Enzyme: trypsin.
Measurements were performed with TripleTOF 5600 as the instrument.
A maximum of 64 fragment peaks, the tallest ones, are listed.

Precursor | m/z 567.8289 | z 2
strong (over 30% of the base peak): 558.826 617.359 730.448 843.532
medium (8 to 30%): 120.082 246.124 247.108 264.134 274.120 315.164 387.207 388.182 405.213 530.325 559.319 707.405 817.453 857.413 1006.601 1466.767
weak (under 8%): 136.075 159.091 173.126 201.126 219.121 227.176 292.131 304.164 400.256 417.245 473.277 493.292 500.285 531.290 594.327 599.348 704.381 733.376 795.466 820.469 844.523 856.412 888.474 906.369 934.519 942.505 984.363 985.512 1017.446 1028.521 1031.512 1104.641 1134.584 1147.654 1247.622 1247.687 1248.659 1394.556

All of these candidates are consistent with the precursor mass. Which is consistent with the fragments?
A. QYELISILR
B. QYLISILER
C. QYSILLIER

The answer is QYLISILER, option B. Ion matches (b and y): 3 for A, 9 for B and 6 for C.

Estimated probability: 99%
Fragment annotation:
136.075: immonium Y
227.176: internal LI
264.134: a2
274.120: b2-H2O
292.131: b2
304.164: y2
387.207: b3-H2O
388.182: b3-NH3
405.213: b3
417.245: y3
500.285: b4-H2O
530.325: y4
558.826: precursor-H2O++
559.319: precursor-NH3++
599.348: y5-H2O
617.359: y5
730.448: y6
843.532: y7
1006.601: y8